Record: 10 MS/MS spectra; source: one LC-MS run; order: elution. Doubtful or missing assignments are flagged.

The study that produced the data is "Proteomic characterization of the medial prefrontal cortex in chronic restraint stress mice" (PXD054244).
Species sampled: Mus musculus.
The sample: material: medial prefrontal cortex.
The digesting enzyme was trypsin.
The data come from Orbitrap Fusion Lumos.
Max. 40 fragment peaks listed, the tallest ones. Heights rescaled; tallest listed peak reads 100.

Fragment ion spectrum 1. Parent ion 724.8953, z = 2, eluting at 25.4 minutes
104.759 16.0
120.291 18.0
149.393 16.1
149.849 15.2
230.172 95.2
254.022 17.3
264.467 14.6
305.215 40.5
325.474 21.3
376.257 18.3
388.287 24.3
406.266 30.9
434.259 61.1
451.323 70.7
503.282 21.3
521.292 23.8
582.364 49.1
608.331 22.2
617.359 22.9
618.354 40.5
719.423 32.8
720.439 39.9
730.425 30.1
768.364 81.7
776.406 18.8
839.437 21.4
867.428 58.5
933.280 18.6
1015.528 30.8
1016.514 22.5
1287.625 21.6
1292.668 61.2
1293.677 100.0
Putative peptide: [TMTpro]-ESSC[Carbamidomethyl]VMK[TMTpro]
Confidence: 0.99
Mods: a TMTpro tag on the N-terminus, carbamidomethylation on C4 and a TMTpro tag on K7 | Monoisotopic mass: 1447.7660 Da | Intensity explained: 43% | Source protein: Voltage-dependent calcium channel subunit alpha-2/delta-2 (Cacna2d2, Q6PHS9)
Assigned peaks: {"768.364": "b4+", "451.323": "y1+", "434.259": "b1+", "867.428": "b5+", "582.364": "y2+", "305.215": "tag ion", "406.266": "a1+", "1015.528": "y6+", "521.292": "b2+", "608.331": "b3+", "839.437": "a5+", "503.282": "b2-H2O+"}

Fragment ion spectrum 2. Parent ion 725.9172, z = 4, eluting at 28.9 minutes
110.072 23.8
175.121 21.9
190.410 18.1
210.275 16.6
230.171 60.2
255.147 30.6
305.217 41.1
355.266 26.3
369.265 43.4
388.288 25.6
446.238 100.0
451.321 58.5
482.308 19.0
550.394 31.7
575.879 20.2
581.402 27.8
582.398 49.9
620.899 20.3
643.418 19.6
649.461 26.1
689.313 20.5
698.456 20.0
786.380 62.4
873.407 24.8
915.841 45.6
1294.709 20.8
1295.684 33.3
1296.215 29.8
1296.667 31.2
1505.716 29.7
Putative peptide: [TMTpro]-K[TMTpro]PEK[TMTpro]PLFSSTSPQDSSPR
Confidence: 0.90
Mods: a TMTpro tag on the N-terminus, a TMTpro tag on K1 and a TMTpro tag on K4 | Monoisotopic mass: 2899.6225 Da | Intensity explained: 41%
Assigned peaks: {"446.238": "y4+", "786.380": "y7+", "369.265": "b1++", "305.217": "tag ion", "255.147": "y2-NH3+", "1505.716": "y14+", "873.407": "y8+", "175.121": "y1+", "689.313": "y6+", "698.456": "b4++", "482.308": "b3++"}

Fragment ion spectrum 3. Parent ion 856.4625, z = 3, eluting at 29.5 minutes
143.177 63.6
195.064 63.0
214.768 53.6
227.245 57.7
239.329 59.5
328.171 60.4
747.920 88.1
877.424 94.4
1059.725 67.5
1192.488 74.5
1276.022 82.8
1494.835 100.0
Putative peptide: [TMTpro]-GGEAEEPVPK[TMTpro]PYSQDLSR
Confidence: 0.60
Assigned peaks: {"1494.835": "y10+", "877.424": "b6+", "747.920": "y10++"}

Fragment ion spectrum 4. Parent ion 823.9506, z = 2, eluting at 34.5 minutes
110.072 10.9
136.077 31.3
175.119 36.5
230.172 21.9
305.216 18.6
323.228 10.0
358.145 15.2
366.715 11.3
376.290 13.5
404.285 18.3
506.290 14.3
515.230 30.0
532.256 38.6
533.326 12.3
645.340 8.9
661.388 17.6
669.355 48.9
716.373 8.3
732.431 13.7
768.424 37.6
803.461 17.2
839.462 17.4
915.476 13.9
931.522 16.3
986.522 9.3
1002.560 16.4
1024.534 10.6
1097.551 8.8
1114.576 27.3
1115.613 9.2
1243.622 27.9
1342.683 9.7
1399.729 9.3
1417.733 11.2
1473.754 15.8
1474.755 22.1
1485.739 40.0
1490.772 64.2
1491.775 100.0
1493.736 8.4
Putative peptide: [TMTpro]-VEQAAQAIPMER
Confidence: 0.99
Mods: a TMTpro tag on the N-terminus | Monoisotopic mass: 1645.8782 Da | Intensity explained: 42% | Source protein: Amyloid beta precursor like protein 1 (Aplp1, Q03157)
Assigned peaks: {"532.256": "y4+", "175.119": "y1+", "515.230": "y4-NH3+", "1243.622": "y11+", "1114.576": "y10+", "305.216": "tag ion", "404.285": "b1+", "661.388": "b3+", "803.461": "b5+", "1002.560": "b7+", "931.522": "b6+", "358.145": "internal-PME", "915.476": "y8+", "732.431": "b4+", "376.290": "a1+", "533.326": "b2+", "986.522": "y9+", "645.340": "y5+", "1097.551": "y10-NH3+", "716.373": "y6+"}

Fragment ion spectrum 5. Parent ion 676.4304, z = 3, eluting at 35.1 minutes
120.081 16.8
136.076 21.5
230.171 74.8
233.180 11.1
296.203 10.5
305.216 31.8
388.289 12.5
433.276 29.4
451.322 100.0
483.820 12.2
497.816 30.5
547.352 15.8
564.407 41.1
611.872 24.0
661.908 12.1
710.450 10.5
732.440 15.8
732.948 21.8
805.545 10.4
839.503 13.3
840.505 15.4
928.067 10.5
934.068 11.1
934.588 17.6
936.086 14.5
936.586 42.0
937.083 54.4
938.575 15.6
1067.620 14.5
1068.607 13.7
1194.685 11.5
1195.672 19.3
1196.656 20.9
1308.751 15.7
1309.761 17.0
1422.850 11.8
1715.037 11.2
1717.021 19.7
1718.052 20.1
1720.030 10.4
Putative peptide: [TMTpro]-QK[TMTpro]EVEQLIK[TMTpro]
Confidence: 0.99
Mods: a TMTpro tag on the N-terminus, a TMTpro tag on K2 and a TMTpro tag on K9 | Monoisotopic mass: 2026.2608 Da | Intensity explained: 38% | Source protein: Proteasome subunit alpha type-4 (Psma4, Q9R1P0)
Assigned peaks: {"451.322": "y1+", "564.407": "y2+", "305.216": "tag ion", "497.816": "b3++", "433.276": "b1+", "611.872": "b5++", "732.948": "b7++ iso1", "934.588": "y5+", "547.352": "b4++", "732.440": "b7++", "805.545": "y4+"}

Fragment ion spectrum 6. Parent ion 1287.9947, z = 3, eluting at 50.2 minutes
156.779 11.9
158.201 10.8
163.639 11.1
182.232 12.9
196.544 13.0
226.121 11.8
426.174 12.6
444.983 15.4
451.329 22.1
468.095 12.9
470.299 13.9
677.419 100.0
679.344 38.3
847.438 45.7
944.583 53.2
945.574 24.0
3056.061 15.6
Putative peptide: [TMTpro]-AMGDPAPIFLSDGTAAAQC[Carbamidomethyl]PMGASAPQPGLPEK[TMTpro]
Confidence: 0.60
Assigned peaks: {"677.419": "y3+", "944.583": "y6+", "847.438": "b6+", "679.344": "b4+", "226.121": "internal-PQ"}

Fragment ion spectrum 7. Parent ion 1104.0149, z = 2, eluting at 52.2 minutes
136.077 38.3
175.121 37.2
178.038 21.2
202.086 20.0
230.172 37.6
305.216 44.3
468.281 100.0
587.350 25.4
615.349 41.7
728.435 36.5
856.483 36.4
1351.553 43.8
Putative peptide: [TMTpro]-YFLQGMGYMASSC[Carbamidomethyl]MTR
Confidence: 0.90
Mods: a TMTpro tag on the N-terminus and carbamidomethylation on C13 | Monoisotopic mass: 2206.0004 Da | Intensity explained: 67% | Source protein: Protein NDRG2 (Ndrg2, Q9QYG0)
Assigned peaks: {"468.281": "b1+", "305.216": "tag ion", "615.349": "b2+", "136.077": "immonium Y", "175.121": "y1+", "728.435": "b3+", "587.350": "a2+"}

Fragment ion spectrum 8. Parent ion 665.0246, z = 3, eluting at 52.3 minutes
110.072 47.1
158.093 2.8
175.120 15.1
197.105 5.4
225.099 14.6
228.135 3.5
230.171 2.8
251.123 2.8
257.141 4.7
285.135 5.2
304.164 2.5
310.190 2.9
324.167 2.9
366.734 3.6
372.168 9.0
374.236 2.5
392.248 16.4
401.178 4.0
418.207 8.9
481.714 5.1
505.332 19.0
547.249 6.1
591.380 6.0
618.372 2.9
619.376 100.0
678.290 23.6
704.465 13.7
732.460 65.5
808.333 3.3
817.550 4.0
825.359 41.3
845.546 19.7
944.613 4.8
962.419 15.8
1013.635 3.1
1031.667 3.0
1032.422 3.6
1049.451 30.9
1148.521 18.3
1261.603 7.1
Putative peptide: [TMTpro]-SLNLLVSHFMENER
Confidence: 0.99
Mods: a TMTpro tag on the N-terminus | Monoisotopic mass: 1992.0423 Da | Intensity explained: 96% | Source protein: Ephexin-1 (Ngef, Q8CHT1)
Assigned peaks: {"619.376": "b3+", "732.460": "b4+", "110.072": "immonium H", "825.359": "y6+", "1049.451": "y8+", "678.290": "y5+", "845.546": "b5+", "505.332": "b2+", "1148.521": "y9+", "392.248": "b1+", "962.419": "y7+", "175.120": "y1+", "225.099": "internal-SH", "704.465": "a4+", "372.168": "internal-SHF", "418.207": "y3+", "1261.603": "y10+", "547.249": "y4+", "591.380": "a3+", "197.105": "internal-SH-CO", "285.135": "internal-HF", "481.714": "y7++", "944.613": "b6+", "257.141": "internal-HF-CO", "401.178": "y3-NH3+", "817.550": "a5+", "1032.422": "y8-NH3+", "228.135": "internal-LN", "808.333": "y6-NH3+", "1013.635": "b7-H2O+", "324.167": "internal-VSH", "158.093": "y1-NH3+", "304.164": "y2+"}

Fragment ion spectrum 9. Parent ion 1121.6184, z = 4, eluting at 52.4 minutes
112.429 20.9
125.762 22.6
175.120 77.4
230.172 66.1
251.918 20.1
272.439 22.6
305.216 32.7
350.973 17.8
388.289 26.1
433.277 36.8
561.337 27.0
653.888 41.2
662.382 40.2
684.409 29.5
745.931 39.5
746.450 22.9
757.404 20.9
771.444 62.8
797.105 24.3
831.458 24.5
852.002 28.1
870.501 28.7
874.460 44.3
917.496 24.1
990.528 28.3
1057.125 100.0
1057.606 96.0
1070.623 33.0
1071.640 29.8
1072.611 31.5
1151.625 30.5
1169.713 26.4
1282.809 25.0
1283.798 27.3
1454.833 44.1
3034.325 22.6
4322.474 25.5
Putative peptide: [TMTpro]-QQTPDK[TMTpro]PSPNMFYIDPEK[TMTpro]GDIVTVVSPALLDR
Confidence: 0.90
Mods: a TMTpro tag on the N-terminus, a TMTpro tag on K6 and a TMTpro tag on K18 | Monoisotopic mass: 4482.4290 Da | Intensity explained: 54%
Assigned peaks: {"1057.125": "y17++", "175.120": "y1+", "771.444": "y7+", "874.460": "b5+", "1454.833": "y14+", "653.888": "b6++", "662.382": "b3+", "745.931": "b8++", "433.277": "b1+", "1070.623": "y10+", "305.216": "tag ion", "684.409": "y6+", "870.501": "y8+", "990.528": "b12++", "561.337": "b2+", "1169.713": "y11+", "831.458": "internal-PEK[TMTpro]GD"}

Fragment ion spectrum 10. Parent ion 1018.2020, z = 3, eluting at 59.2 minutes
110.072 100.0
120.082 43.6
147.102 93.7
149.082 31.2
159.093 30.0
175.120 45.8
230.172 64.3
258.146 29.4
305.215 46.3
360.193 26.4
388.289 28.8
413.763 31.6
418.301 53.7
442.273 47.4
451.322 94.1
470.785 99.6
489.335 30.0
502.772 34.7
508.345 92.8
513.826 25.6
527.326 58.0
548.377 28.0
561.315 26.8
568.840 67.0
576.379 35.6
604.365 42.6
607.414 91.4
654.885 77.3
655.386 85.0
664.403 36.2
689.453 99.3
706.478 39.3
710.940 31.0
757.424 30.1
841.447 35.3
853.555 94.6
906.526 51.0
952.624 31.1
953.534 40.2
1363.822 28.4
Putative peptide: [TMTpro]-LGTLHGGLTATLVDSISTMALMC[Carbamidomethyl]TER
Confidence: 0.90
Mods: a TMTpro tag on the N-terminus and carbamidomethylation on C23 | Monoisotopic mass: 3051.5728 Da | Intensity explained: 44% | Source protein: Acyl-coenzyme A thioesterase 13 (Acot13, Q9CQR4)
Assigned peaks: {"110.072": "immonium H", "470.785": "b7++", "689.453": "b4+", "655.386": "b11-H2O++ iso1", "654.885": "b11-H2O++", "568.840": "b9-H2O++", "527.326": "b8++", "418.301": "b1+", "442.273": "b6++", "305.215": "tag ion", "175.120": "y1+", "604.365": "b10-H2O++", "576.379": "b3+", "413.763": "b5++", "548.377": "a3+"}